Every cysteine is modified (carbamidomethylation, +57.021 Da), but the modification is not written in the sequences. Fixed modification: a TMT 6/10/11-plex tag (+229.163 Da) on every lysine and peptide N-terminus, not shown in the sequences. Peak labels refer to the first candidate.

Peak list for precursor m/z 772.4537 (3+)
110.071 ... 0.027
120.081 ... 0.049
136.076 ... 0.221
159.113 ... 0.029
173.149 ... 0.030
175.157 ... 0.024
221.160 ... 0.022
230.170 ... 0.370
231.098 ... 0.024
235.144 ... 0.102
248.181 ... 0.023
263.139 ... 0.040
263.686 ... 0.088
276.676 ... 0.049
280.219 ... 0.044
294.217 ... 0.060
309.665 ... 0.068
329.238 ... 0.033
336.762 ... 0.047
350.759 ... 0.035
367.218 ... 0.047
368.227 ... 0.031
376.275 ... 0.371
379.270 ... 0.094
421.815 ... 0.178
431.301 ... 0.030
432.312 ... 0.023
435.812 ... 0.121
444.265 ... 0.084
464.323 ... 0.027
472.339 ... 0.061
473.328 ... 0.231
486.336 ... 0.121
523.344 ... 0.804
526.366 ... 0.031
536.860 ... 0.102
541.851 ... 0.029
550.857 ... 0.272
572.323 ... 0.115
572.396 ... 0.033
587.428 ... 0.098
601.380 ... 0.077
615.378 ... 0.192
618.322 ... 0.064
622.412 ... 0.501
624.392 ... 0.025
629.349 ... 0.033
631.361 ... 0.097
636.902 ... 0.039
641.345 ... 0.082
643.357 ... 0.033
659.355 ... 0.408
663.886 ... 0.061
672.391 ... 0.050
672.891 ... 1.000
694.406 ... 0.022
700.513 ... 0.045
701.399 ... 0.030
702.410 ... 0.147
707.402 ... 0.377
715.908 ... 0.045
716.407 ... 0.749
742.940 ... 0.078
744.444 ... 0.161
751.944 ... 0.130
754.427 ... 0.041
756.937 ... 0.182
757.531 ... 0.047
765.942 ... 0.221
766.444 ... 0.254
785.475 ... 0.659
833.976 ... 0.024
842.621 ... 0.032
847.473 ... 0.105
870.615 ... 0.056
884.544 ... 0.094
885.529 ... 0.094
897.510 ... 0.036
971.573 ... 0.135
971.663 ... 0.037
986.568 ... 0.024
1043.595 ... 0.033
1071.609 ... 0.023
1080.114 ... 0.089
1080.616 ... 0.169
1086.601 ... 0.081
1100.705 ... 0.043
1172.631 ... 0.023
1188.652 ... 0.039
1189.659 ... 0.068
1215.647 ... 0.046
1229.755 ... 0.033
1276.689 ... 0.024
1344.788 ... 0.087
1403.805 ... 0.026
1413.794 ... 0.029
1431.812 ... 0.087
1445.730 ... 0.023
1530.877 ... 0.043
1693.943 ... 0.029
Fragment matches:
F immonium	120.081
Y immonium	136.076
intact tag	230.170
int TE	231.098
int VY-CO	235.144
int VY	263.139
b1++	294.217
b2++	350.759
y1	376.275
b3++	379.270
b4++	435.812
b5++	486.336
y2	523.344
b6-H2O++	541.851
b6++	550.857
b1	587.428
b7++	615.378
y3	622.412
b8-H2O++	663.886
b8++	672.891
b2	700.513
b9-H2O++	707.402
b9++	716.407
b10-H2O++	756.937
b3	757.531
b10++	765.942
prec-H2O+++	766.444
y4	785.475
a4	842.621
b11++	847.473
b4	870.615
y5	884.544
y6	971.573
b5	971.663
y7	1086.601
b6	1100.705
y8	1215.647
b7	1229.755
b8	1344.788
a9	1403.805
b9-H2O	1413.794
b9	1431.812
y10	1445.730
b10	1530.877
b11	1693.943
Possible peptides:
1. KLGLTEEDSVYVFK - 99%
Modified residues: only the fixed ones
Calculated monoisotopic mass: 2314.3393 Da
Precursor mass error: -0.0 ppm
Intensity explained: 69%
Bonds covered: 13 of 13
Source protein: Calsequestrin-1 (Casq1, O09165)
Order not shown by the fragments: none

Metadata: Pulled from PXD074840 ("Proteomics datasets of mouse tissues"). This one is from Mus musculus. Peptides were produced with trypsin as the protease. Instrument used: Orbitrap Exploris 240. Fragmentation used: HCD.